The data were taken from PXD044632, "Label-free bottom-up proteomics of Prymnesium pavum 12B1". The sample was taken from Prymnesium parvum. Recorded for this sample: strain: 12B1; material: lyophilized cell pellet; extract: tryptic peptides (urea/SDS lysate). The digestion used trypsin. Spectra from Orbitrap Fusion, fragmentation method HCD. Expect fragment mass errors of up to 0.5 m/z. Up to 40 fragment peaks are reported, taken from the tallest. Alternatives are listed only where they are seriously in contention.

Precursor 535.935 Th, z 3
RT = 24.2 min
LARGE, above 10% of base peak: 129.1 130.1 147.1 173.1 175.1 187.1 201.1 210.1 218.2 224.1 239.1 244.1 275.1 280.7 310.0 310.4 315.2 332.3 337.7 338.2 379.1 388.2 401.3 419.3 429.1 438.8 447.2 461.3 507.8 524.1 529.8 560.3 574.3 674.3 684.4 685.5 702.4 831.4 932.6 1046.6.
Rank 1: HTAHLNTEQIEGGAK (firm, 99%)
Modifications: none; Formula: C67H108N22O24; Explained intensity: 72%; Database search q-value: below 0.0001; Protein: NAD-dependent epimerase/dehydratase domain-containing protein (AB1Y20_006443, A0AB34J0P3); Organism: Prymnesium parvum
What each peak is: y1-H2O 129.1, y1 147.1, y2-NH3 201.1, y2 218.2, b4²⁺ 224.1, b2 239.1, y3 275.1, b5²⁺ 280.7, b3 310.0, y4-NH3 315.2, y4 332.3, b6²⁺ 337.7, b7²⁺ 388.2, a4 419.3, b4 447.2, y5 461.3, b9-H2O²⁺ 507.8, y10²⁺ 524.1, b5 560.3, y6 574.3, b6 674.3, y13²⁺ 684.4, y7 702.4, y8 831.4, y9 932.6, y10 1046.6